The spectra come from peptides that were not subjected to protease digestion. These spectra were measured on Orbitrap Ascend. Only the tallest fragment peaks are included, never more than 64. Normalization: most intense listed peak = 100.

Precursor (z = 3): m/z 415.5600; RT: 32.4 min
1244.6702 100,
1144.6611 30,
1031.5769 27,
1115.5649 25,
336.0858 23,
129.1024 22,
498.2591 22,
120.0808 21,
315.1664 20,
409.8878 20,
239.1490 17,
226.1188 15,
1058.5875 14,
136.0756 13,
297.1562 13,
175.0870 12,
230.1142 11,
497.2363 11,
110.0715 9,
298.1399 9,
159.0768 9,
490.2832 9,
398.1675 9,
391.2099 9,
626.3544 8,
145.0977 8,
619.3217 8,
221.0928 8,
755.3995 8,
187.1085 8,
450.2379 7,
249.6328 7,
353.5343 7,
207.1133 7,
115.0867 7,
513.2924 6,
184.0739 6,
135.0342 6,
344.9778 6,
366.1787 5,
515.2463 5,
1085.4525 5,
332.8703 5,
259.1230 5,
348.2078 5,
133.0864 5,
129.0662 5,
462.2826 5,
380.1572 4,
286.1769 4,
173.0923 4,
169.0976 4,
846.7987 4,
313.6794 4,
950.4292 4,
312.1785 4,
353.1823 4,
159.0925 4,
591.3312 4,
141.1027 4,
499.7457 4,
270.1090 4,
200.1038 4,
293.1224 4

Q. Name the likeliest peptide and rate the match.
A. RSFVEKHRW (confidence 0.99)

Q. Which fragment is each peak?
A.
498.2591 → y3
249.6328 → y3++
626.3544 → y4
313.6794 → y4++
755.3995 → y5
391.2099 → b3
490.2832 → b4
619.3217 → b5
462.2826 → a4
591.3312 → a5
409.8878 → parent-NH3+++
1244.6702 → parent
110.0715 → immonium H
120.0808 → immonium F
159.0925 → immonium W

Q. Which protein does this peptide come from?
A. Rho-related BTB domain-containing protein 3 (RHOBTB3, O94955), residues 577 to 585.

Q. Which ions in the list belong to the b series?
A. b3, b4 and b5.